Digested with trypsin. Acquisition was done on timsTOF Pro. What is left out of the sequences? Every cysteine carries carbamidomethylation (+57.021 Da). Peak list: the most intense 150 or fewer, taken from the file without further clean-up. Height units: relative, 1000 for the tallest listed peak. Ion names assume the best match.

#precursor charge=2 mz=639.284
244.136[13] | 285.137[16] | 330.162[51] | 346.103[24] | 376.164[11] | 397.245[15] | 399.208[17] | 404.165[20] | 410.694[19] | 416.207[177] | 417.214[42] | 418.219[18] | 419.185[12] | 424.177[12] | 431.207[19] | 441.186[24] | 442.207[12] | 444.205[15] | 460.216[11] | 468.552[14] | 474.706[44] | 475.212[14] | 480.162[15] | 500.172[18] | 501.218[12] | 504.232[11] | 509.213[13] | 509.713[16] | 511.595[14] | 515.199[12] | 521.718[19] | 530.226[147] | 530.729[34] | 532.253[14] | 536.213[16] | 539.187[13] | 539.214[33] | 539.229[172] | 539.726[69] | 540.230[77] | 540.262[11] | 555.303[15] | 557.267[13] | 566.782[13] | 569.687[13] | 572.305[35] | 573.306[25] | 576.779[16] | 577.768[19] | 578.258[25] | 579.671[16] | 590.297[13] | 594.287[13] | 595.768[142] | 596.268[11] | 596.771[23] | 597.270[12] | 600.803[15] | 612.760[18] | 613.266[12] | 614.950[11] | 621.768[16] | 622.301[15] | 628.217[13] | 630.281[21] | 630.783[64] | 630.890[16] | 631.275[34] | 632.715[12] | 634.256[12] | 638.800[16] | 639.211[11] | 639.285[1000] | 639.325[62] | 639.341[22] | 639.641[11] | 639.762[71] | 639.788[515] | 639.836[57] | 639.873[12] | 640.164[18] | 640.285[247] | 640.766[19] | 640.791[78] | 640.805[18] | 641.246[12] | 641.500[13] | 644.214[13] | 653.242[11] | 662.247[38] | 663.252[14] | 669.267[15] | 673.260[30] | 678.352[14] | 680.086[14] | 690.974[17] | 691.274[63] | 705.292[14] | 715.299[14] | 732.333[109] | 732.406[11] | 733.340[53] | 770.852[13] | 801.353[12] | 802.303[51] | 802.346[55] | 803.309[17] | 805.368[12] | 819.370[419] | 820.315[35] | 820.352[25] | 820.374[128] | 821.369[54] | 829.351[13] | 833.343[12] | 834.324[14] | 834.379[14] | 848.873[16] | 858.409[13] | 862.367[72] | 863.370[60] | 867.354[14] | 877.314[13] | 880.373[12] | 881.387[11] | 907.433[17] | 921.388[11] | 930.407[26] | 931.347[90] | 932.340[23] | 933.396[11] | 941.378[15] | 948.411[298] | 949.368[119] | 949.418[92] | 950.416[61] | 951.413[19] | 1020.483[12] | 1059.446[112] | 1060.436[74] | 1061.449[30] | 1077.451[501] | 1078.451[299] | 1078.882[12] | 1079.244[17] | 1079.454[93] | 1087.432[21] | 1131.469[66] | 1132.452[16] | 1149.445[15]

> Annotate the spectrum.
y4 416.207, y5 +R 572.305, y6 +C 732.333, y7 +S 819.370, y8 +E 948.411, y8++ 474.706, y9 +E 1077.451, y9++ 539.229, y10++ +I 595.768, b3 +SIE 330.162, b7 862.367, b10 +PGD 1131.469, y6-NH3 715.299, y7-H2O 801.353, y7-NH3 802.346, y8-H2O 930.407, y9-H2O 1059.446, y9-NH3 1060.436, y9-H2O++ 530.226, b4-H2O 441.186, p-H2O++ 630.281, p-NH3++ 630.783, p++ 639.285, internal SCR 404.165, internal SCRP 501.218, y4 iso1 417.214, y4 iso2 418.219, y9-H2O++ iso1 530.729, y9++ iso1 539.726, y9++ iso2 540.230, y5 iso1 573.306, y10++ iso1 596.268, y6 iso1 733.340, y7 iso1 820.374, b7 iso1 863.370, y8 iso1 949.418, y8 iso2 950.416, y8 iso3 951.413, y9 iso1 1078.451, y9 iso2 1079.454

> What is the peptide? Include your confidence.
SIEESCRPGDK (prob. 99%)

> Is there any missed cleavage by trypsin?
Missed sites: 0.

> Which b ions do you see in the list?
b3, b7 and b10.